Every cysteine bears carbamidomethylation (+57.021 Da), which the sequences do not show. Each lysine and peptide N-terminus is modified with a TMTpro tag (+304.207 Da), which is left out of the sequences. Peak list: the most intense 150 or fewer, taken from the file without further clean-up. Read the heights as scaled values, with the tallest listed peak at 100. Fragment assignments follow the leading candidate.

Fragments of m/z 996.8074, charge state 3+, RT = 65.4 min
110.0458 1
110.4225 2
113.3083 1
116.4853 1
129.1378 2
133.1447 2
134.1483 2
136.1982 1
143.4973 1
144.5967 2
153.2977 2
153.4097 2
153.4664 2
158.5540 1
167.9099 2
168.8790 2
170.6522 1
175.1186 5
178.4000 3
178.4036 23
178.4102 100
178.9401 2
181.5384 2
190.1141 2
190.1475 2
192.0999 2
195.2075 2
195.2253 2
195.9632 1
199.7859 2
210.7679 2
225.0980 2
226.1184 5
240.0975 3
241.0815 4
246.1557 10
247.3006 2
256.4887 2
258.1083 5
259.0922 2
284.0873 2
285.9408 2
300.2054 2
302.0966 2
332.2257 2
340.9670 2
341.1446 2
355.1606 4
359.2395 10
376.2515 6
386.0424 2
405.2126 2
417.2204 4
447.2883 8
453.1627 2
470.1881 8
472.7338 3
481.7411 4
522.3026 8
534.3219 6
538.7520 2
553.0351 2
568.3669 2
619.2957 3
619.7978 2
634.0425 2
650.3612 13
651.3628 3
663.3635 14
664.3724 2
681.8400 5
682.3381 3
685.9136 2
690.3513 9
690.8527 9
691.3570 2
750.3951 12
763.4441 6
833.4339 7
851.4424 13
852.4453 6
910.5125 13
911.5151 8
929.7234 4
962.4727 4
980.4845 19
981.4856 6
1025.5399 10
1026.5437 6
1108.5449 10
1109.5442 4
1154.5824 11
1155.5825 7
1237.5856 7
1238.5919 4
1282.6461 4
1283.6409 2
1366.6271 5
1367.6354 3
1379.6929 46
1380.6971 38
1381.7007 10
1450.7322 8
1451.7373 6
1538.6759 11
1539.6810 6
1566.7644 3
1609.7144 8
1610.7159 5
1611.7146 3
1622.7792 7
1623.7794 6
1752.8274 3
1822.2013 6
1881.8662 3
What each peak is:
y11	1379.6929
y11 13C	1380.6971
b7	980.4845
b4	663.3635
y5	650.3612
y7	910.5125
b6	851.4424
b5	750.3951
b12	1538.6759
y9	1154.5824
b8	1108.5449
y11 13C2	1381.7007
y2	246.1557
y3	359.2395
y8	1025.5399
y11++ 13C	690.8527
y11++	690.3513
internal PQED	470.1881
y4	522.3026
b13	1609.7144
y12	1450.7322
b2	447.2883
y7 13C	911.5151
y9 13C	1155.5825
b6-H2O	833.4339
y14	1622.7792
b9	1237.5856
y8 13C	1026.5437
y12 13C	1451.7373
b7 13C	981.4856
y14 13C	1623.7794
b12 13C	1539.6810
y6	763.4441
b1	376.2515
b3	534.3219
b6 13C	852.4453
b13 13C	1610.7159
internal PQ	226.1184
y11-NH3++	681.8400
b10	1366.6271
y1	175.1186
internal EQ	258.1083
b9 13C	1238.5919
internal PQE	355.1606
b7-H2O	962.4727
internal EE-H2O	241.0815
y10	1282.6461
b8 13C	1109.5442
internal EQ-H2O	240.0975
y11-NH3++ 13C	682.3381
b10 13C	1367.6354
b13 13C2	1611.7146
y5 13C	651.3628
y10 13C	1283.6409
internal EGD	302.0966
reporter	129.1378
internal IQY	405.2126
y11++ 13C2	691.3570
internal GDAP	341.1446
internal EGD-H2O	284.0873
b4 13C	664.3724
reporter	133.1447
internal EE	259.0922
reporter	134.1483
Proposed peptide: AASESTEQEEGDAPQEDFIQYIAR
Estimated confidence: 99%
Chemical formula: C121[13C]7H195N31[15N]2O49
Intensity explained: 68%
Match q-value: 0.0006
Protein match: Voltage-dependent calcium channel beta subunit-associated regulatory protein (CBARP, Q8N350)
Location: 339-362
Species: Homo sapiens

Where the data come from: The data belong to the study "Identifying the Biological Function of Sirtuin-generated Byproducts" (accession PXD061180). Organism: Homo sapiens. Sample details: strain: HCT116; material: cell lysate; extract: soluble fraction after 48-58 °C heat gradient; multiplexed treatments: water control, O-acetyl-ADP-ribose, ADP-ribose, nicotinamide, NAD, AMP (1 mM each). The digest was prepared with trypsin. Precursors were fragmented using HCD; instrument: Orbitrap Fusion Lumos.